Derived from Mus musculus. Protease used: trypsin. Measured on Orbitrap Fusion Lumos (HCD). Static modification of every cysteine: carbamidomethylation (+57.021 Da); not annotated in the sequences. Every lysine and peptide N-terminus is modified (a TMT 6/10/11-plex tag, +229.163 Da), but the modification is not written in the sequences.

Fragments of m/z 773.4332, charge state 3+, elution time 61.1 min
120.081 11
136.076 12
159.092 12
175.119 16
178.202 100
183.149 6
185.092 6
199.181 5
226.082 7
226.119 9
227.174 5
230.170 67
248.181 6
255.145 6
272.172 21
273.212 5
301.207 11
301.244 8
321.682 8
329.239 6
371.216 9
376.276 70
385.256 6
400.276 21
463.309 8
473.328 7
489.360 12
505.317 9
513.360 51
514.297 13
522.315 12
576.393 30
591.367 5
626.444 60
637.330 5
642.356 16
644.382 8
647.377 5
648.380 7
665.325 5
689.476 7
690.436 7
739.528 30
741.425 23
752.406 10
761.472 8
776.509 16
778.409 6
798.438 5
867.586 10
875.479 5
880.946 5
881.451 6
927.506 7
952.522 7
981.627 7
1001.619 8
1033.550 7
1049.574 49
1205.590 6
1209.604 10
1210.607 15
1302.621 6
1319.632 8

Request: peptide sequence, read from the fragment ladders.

The precursor has m/z 773.4332 and charge 3+, which gives a neutral mass of 2317.278 Da.

Beginning at water plus a proton (19.018), read the y ions from the C-terminus:
y1 175.119: +156.101 = R
y2 272.172: +97.053 = P
y3 385.256: +113.084 = L/I
y4 522.315: +137.059 = H
y6 752.406: +230.091 = possibly E + T, or M + V
y8 952.522: +200.116 = possibly L/I + S, or T + V
y9 1049.574: +97.052 = P
y10 1209.604: +160.030 = C(+57.02)
Going from the last y ion to the whole peptide (MH+): 1108.68 = residues left unassigned

The b-ion series, read from the N-terminus, with a start of 1.007 (one proton):
b1 301.207: +300.200 = A with the terminal +229.16
b2 400.276: +99.069 = V
b3 513.360: +113.084 = L/I
b4 626.444: +113.084 = L/I
b5 739.528: +113.084 = L/I
b6 867.586: +128.058 = Q
b7 981.627: +114.041 = N

Across the two ladders, b 981.627 to the complement of y 1209.604: 128.06 = Q

These steps get as far as AVLLLQNQCP[gap 200.116][gap 230.091]HLPR, leaving the gaps open. L = Leu or Ile.

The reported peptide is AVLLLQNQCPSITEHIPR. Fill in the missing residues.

- SI: calculated 200.116, observed 200.116
- TE: calculated 230.090, observed 230.091
Whole peptide: calculated 2317.278 Da, measured 2317.278.

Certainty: high, 99%
Peak identities:
230.170 → tag ion
626.444 → b4
513.360 → b3
1049.574 → y9
739.528 → b5
272.172 → y2
400.276 → b2
175.119 → y1
522.315 → y4
301.207 → b1
752.406 → y6
1209.604 → y10
867.586 → b6
952.522 → y8
981.627 → b7
385.256 → y3
255.145 → y2-NH3
665.325 → PSITEH internal
273.212 → a1